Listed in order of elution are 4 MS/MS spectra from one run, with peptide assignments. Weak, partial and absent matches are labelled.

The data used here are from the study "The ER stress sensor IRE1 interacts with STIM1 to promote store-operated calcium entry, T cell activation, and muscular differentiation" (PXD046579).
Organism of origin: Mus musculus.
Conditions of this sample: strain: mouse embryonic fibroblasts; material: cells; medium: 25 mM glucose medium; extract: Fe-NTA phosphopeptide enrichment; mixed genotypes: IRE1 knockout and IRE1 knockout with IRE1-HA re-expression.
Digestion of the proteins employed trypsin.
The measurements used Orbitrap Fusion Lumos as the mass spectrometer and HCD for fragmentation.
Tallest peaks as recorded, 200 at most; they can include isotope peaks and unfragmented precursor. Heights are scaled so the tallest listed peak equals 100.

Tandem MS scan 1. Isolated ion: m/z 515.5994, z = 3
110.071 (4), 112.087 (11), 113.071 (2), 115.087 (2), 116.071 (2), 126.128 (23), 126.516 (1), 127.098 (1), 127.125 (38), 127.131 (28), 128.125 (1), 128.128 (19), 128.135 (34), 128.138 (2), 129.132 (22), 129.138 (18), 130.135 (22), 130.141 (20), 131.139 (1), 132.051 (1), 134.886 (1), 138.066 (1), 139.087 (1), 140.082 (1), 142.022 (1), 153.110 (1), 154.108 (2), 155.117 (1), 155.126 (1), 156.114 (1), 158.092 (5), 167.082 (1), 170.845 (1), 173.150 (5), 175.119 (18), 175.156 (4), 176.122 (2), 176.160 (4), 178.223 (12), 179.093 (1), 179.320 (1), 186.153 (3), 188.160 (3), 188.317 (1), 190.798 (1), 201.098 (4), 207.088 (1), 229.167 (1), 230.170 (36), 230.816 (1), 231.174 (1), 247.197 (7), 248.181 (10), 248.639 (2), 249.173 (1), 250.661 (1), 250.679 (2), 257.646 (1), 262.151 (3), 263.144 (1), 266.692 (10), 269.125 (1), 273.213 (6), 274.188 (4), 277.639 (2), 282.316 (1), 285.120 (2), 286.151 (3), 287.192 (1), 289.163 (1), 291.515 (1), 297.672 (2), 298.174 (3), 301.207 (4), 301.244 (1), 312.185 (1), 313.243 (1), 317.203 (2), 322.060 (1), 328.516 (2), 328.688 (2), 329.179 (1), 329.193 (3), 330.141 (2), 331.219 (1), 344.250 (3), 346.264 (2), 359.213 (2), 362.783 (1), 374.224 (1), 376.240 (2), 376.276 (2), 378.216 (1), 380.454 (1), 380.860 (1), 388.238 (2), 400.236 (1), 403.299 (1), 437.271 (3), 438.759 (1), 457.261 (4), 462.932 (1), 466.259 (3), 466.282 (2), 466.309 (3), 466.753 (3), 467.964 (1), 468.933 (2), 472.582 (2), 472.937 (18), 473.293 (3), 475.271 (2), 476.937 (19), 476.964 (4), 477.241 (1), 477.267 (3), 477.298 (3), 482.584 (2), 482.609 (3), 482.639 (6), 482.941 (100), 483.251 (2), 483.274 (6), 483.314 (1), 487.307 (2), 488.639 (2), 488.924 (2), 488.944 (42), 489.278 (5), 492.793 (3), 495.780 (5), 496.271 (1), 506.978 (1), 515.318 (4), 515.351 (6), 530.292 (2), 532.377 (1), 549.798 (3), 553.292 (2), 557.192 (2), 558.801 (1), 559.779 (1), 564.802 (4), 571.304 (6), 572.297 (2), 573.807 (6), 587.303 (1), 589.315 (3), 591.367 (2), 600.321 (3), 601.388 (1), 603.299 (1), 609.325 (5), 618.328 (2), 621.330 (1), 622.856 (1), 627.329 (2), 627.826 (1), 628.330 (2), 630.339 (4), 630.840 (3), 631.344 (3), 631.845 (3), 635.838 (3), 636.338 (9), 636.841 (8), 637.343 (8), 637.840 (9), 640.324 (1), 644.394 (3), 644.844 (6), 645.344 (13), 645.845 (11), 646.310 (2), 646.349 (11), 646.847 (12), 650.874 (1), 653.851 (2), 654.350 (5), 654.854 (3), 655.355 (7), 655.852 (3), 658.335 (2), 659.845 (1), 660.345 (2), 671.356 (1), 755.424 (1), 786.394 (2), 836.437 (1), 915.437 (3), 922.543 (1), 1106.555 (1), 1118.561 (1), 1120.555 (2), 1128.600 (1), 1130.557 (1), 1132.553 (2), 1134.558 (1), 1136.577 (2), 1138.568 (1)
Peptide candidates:
1. [TMT6plex]-ASS[Phospho]GGSQEK[TMT6plex]R: tentative, 55%
2. [TMT6plex]-ASSGGS[Phospho]QEK[TMT6plex]R: tentative, 40%
Peak labels under the best match:
482.94 → prec-H3PO4+++
127.13 → reporter ion
230.17 → whole tag
128.14 → reporter ion
127.13 → reporter ion
126.13 → reporter ion
129.13 → reporter ion
130.14 → reporter ion
130.14 → reporter ion
128.13 → reporter ion
129.14 → reporter ion
175.12 → y1
112.09 → imm. R-NH3
266.69 → y2++
571.30 → b5-H3PO4
483.27 → prec-H3PO4+++ isotope
273.21 → a1
573.81 → y9-H3PO4++
158.09 → y1-NH3
495.78 → y7++
457.26 → b3-H3PO4
301.21 → b1
644.39 → y3-NH3
915.44 → b8-H3PO4
530.29 → y8-H3PO4++
658.34 → b6-H3PO4
786.39 → b7-H3PO4
330.14 → internal GGSQ
388.24 → b2
128.14 → reporter ion
176.12 → y1 isotope
128.13 → reporter ion
532.38 → y2
231.17 → whole tag isotope
438.76 → y5++
131.14 → reporter ion

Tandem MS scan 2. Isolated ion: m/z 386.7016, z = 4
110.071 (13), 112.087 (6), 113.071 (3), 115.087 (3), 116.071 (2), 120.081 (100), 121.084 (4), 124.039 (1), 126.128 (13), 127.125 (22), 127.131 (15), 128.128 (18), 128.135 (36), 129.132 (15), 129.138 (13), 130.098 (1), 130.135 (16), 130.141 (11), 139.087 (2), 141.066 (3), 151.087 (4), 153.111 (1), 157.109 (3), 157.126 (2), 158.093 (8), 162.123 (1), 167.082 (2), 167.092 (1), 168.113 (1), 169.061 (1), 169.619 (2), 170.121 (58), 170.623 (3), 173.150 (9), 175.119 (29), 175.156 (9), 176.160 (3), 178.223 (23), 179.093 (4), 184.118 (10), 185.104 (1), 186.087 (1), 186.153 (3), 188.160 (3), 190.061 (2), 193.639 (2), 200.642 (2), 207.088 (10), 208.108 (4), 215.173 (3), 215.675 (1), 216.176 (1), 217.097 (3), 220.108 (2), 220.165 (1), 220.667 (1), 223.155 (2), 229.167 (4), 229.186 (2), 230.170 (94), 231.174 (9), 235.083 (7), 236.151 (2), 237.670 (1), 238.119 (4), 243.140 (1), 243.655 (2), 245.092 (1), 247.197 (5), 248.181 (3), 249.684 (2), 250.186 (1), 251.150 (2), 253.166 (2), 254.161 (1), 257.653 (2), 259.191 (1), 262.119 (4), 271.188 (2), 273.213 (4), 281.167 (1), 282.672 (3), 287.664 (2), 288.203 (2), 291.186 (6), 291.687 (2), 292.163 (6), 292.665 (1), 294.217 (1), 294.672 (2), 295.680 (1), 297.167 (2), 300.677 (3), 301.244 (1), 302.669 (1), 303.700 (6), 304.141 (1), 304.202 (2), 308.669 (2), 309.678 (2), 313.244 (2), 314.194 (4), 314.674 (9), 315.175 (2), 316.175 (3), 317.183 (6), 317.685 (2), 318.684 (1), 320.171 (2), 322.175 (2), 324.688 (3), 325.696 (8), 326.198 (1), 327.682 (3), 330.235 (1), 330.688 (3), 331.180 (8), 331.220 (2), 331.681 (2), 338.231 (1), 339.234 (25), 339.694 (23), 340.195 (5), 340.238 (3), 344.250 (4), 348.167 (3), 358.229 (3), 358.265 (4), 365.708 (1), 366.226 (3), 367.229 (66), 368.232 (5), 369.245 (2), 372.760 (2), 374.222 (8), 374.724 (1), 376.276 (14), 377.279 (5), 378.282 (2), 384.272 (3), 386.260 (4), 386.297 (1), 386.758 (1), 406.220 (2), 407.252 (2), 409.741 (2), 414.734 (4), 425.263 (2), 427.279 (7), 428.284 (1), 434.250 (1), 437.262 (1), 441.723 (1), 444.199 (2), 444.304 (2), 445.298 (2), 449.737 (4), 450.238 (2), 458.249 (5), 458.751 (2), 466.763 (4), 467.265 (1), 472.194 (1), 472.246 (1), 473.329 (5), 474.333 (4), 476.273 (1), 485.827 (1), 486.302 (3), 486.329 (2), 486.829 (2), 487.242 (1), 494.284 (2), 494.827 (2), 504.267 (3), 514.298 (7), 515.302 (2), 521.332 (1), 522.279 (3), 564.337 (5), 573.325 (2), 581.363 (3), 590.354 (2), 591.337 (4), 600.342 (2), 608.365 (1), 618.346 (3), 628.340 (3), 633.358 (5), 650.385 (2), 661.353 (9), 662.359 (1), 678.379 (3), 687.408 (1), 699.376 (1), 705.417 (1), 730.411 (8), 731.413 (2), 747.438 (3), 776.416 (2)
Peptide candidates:
1. [TMT6plex]-HFNAPS[Phospho]HIRR: firm, 99%
PTMs: a TMT 6/10/11-plex tag on the N-terminus and phosphorylation on S6; Formula: C62[13C]4H104N22[15N]O18P
Peak labels:
120.08 → imm. F
230.17 → whole tag
367.23 → b1
128.14 → reporter ion
175.12 → y1
339.23 → a1
127.13 → reporter ion
128.13 → reporter ion
130.14 → reporter ion
129.13 → reporter ion
127.13 → reporter ion
126.13 → reporter ion
129.14 → reporter ion
110.07 → imm. H
130.14 → reporter ion
184.12 → b1++
314.67 → b3++
231.17 → whole tag isotope
158.09 → y1-NH3
325.70 → y5-H3PO4++
374.22 → y6-H3PO4++
427.28 → y3-NH3
514.30 → b2
291.19 → y4++
112.09 → imm. R-NH3
368.23 → b1 isotope
564.34 → y4-NH3
121.08 → imm. F isotope
314.19 → y2-NH3
262.12 → internal FN
466.76 → y8-H3PO4++
282.67 → y4-NH3++
628.34 → b3
486.30 → a2
157.11 → y1-H2O
340.24 → a1 isotope
747.44 → y6-H3PO4
581.36 → y4
251.15 → internal HI
444.30 → y3
223.16 → internal HI-CO
331.22 → y2
257.65 → b2++
409.74 → y7-H3PO4++
291.69 → y4++ isotope
600.34 → a3
407.25 → internal HIR
315.18 → b3++ isotope
650.39 → y5-H3PO4
515.30 → b2 isotope
186.09 → internal NA
374.72 → y6-H3PO4++ isotope
467.27 → y8-H3PO4++ isotope
326.20 → y5-H3PO4++ isotope
699.38 → b4
428.28 → y3-NH3 isotope

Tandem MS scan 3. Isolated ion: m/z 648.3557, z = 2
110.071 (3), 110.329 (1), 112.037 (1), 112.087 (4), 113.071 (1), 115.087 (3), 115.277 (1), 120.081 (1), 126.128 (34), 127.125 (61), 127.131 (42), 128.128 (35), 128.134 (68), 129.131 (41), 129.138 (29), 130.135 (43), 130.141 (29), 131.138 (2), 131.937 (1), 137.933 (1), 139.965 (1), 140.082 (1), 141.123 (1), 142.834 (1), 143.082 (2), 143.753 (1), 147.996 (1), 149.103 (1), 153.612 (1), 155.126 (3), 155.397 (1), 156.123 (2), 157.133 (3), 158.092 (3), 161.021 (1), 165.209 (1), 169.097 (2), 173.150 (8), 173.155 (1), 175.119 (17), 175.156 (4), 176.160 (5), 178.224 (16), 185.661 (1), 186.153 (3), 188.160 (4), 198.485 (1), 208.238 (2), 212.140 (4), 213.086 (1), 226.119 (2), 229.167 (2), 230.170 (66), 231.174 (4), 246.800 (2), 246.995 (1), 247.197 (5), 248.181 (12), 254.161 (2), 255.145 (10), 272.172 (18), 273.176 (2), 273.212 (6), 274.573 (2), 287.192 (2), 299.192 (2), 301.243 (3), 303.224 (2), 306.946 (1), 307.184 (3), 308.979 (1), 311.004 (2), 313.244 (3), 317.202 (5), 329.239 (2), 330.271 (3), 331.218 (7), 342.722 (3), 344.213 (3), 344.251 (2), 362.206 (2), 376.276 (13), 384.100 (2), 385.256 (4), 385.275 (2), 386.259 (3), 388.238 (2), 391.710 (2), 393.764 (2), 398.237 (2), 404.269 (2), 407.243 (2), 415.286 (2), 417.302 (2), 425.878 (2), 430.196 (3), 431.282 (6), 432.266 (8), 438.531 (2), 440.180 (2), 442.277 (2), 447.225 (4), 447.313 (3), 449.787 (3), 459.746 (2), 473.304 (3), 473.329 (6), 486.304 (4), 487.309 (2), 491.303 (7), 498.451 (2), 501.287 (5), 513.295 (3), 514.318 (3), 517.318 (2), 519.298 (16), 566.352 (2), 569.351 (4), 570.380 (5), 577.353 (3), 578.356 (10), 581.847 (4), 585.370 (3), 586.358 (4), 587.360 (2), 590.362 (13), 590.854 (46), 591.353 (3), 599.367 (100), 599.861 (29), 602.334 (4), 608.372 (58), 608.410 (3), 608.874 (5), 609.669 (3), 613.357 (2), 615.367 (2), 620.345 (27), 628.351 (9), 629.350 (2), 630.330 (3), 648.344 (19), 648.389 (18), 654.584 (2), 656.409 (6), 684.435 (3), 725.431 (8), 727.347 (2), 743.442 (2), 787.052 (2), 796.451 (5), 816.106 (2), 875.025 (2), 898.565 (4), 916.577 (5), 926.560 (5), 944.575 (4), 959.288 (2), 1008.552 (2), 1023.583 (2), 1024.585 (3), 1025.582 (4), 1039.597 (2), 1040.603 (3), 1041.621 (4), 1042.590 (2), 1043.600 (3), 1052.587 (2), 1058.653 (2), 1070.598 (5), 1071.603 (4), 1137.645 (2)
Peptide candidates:
1. [TMT6plex]-SRS[Phospho]AVTLPR: good, 95%
PTMs: a TMT 6/10/11-plex tag on the N-terminus and phosphorylation on S3; Formula: C49[13C]4H96N16[15N]O18P
Peak labels:
599.37 → prec-H3PO4++
128.13 → reporter ion
230.17 → whole tag
127.13 → reporter ion
130.14 → reporter ion
127.13 → reporter ion
129.13 → reporter ion
128.13 → reporter ion
126.13 → reporter ion
129.14 → reporter ion
130.14 → reporter ion
272.17 → y2
175.12 → y1
255.15 → y2-NH3
725.43 → y7-H3PO4
656.41 → y6
926.56 → b7-H3PO4
317.20 → b1
385.26 → y3
486.30 → y4
112.09 → imm. R-NH3
447.23 → b6-H2O++
231.17 → whole tag isotope
585.37 → y5
158.09 → y1-NH3
473.30 → b2
307.18 → b4-H3PO4++
273.18 → y2 isotope
407.24 → b6-H3PO4++
487.31 → y4 isotope
613.36 → b4-H3PO4
131.14 → reporter ion
254.16 → y2-H2O

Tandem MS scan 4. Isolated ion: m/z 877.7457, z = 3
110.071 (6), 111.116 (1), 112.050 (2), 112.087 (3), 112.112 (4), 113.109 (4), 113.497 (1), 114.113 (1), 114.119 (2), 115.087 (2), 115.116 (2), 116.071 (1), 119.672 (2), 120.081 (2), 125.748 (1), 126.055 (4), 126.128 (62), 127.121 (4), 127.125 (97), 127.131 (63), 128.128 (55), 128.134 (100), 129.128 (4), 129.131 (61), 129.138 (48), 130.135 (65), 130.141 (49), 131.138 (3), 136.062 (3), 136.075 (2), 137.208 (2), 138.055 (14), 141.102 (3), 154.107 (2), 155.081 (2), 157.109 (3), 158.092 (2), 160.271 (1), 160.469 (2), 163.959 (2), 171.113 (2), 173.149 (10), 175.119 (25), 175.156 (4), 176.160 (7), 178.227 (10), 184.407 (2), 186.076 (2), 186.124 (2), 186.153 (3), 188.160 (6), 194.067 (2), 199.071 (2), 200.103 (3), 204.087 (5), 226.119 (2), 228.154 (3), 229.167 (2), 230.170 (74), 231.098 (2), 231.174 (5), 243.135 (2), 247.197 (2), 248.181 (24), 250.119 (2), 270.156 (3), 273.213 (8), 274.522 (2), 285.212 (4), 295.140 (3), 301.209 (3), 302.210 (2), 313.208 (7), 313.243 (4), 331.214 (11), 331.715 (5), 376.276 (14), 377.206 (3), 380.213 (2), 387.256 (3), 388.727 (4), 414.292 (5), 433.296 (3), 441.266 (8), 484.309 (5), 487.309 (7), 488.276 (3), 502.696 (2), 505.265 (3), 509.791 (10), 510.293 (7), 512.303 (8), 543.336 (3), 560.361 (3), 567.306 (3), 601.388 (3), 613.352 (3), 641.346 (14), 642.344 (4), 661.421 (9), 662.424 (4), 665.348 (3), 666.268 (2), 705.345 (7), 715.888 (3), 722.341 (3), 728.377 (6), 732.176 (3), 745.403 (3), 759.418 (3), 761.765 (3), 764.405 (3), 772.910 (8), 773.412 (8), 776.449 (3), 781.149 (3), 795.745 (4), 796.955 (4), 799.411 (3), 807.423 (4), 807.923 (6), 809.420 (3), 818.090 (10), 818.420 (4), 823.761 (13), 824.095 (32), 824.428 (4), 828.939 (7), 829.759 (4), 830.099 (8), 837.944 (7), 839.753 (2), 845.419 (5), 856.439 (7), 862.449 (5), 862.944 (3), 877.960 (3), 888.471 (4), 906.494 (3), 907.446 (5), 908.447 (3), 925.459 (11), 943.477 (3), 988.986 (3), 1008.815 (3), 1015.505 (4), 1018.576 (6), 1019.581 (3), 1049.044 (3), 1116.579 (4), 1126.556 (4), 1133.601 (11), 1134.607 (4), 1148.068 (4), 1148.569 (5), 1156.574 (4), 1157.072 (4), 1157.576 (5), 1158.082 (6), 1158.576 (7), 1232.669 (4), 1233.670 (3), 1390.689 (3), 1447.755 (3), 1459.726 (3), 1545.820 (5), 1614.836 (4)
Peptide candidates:
1. [TMT6plex]-M[Oxidation]QAESQS[Phospho]PTNVDLEDK[TMT6plex]ER: good, 85%
2. [TMT6plex]-M[Oxidation]QAES[Phospho]QSPTNVDLEDK[TMT6plex]ER: speculative, 5%
PTMs: a TMT 6/10/11-plex tag on the N-terminus, oxidation on M1, phosphorylation on S7 and a TMT 6/10/11-plex tag on K16; Formula: C99[13C]8H178N27[15N]2O43PS
Peak labels under the best match:
128.13 → reporter ion
127.13 → reporter ion
230.17 → whole tag
130.14 → reporter ion
127.13 → reporter ion
126.13 → reporter ion
129.13 → reporter ion
128.13 → reporter ion
130.14 → reporter ion
129.14 → reporter ion
175.12 → y1
641.35 → b4-CH4SO
331.21 → y3++
1133.60 → y7
509.79 → y6++
661.42 → y3
512.30 → b3-CH4SO
773.41 → y11++ isotope
441.27 → b2-CH4SO
772.91 → y11++
856.44 → b6-CH4SO
705.35 → b4
510.29 → y6++ isotope
1018.58 → y6
807.92 → y12-H3PO4++ isotope
728.38 → b5-CH4SO
331.72 → y3++ isotope
231.17 → whole tag isotope
1116.58 → y7-NH3
127.12 → reporter ion
807.42 → y12-H3PO4++
388.73 → y4++
1232.67 → y8
662.42 → y3 isotope
1134.61 → y7 isotope
642.34 → b4-CH4SO isotope
888.47 → y5-NH3
129.13 → reporter ion
505.27 → b2
112.09 → imm. R-NH3
1447.76 → y10
377.21 → b1
157.11 → y1-H2O
131.14 → reporter ion
1019.58 → y6 isotope
776.45 → y4
759.42 → y4-NH3
1233.67 → y8 isotope
567.31 → y7++
665.35 → y9-NH3++
380.21 → y4-NH3++
158.09 → y1-NH3